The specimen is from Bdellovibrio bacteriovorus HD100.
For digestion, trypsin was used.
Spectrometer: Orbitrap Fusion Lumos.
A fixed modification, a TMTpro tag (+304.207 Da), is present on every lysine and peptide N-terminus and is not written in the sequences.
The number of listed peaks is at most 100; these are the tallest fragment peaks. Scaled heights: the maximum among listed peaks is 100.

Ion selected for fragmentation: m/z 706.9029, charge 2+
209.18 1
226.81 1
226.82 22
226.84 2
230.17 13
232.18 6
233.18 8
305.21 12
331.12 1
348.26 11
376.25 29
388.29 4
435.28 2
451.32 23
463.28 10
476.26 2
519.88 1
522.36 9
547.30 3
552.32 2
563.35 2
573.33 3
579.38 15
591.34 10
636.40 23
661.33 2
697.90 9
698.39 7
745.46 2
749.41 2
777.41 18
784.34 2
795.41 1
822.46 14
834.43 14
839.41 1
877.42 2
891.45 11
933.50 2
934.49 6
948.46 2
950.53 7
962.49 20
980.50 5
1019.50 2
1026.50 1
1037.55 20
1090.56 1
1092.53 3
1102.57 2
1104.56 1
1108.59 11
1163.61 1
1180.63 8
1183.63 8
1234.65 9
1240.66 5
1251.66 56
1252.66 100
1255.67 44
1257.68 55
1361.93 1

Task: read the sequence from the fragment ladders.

Charge 2+ and m/z 706.9029 put the neutral mass of the precursor at 1411.791 Da.

y series read C-terminus first; origin at water plus a proton (19.018):
y1 451.32: +432.30 = K(+304.21)
y2 522.36: +71.04 = A
y3 579.38: +57.02 = G
y4 636.40: +57.02 = G
y 822.46: +186.06 = a gap consistent with W, or A + D, or E + G
y 950.53: +128.07 = Q
y 1037.55: +87.02 = S
From the end of the y ladder to the whole peptide (MH+): 375.25 = A with the terminal +304.21

b series, read from the N-terminus, beginning at a proton (1.007):
b1 376.25: +375.24 = A with the terminal +304.21
b2 463.28: +87.03 = S
b3 591.34: +128.06 = Q
b 777.41: +186.07 = a gap consistent with W, or A + D, or E + G
b 834.43: +57.02 = G
b 891.45: +57.02 = G
b 962.49: +71.04 = A
Going from the last b ion to the whole peptide (MH+ minus water): 432.30 = K(+304.21)

What the steps support is ASQ[186.07]GGAK; they leave the rest open.

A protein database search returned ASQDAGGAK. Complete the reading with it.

186.07 = DA (calculated 186.064)
Total: 1411.792 Da calculated, 1411.791 Da from the precursor.

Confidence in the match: near certain
Fragment ions:
ion	m/z
y1	451.32
y2	522.36
y3	579.38
y4	636.40
y6	822.46
y7	950.53
y8	1037.55
b1	376.25
b2	463.28
b3	591.34
b5	777.41
b6	834.43
b7	891.45
b8	962.49
y7-NH3	933.50
b3-H2O	573.33
a1	348.26
a2	435.28
a3	563.35
a5	749.41
a8	934.49
precursor-H2O²⁺	697.90
precursor-NH3²⁺	698.39
int(SQD)	331.12
intact tag	305.21